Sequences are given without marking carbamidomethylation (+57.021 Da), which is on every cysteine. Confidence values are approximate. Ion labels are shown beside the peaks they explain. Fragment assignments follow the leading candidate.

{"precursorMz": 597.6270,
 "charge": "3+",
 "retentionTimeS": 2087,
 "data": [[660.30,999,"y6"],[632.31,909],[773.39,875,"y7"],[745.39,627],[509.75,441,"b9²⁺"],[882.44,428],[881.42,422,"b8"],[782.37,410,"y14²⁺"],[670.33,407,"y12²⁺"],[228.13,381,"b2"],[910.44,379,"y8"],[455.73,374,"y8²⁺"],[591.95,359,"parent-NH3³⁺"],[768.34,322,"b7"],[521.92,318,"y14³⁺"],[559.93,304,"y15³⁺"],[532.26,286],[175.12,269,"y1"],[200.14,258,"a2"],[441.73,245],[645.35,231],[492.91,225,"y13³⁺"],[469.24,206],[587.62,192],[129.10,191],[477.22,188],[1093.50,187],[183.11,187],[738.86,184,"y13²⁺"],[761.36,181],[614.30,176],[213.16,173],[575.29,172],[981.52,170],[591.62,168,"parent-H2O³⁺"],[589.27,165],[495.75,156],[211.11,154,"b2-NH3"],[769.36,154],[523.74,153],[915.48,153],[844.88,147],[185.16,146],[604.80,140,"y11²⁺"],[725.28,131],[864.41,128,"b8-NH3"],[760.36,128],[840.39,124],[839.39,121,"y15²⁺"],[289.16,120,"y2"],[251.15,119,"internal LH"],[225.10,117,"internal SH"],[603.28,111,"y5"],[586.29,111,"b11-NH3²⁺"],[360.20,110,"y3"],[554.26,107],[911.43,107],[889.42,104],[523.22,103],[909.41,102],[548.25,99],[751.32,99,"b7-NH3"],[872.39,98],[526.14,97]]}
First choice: LNSHMNALHLGS[Formyl]QANR
Conf.: 0.80
Other candidates: none
Precursor neutral mass: 1789.859 Da

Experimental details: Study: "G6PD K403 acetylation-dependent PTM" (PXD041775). The specimen is from Homo sapiens. Proteins were cut into peptides with trypsin. Peptides were fragmented with HCD and the spectra were recorded on Q Exactive.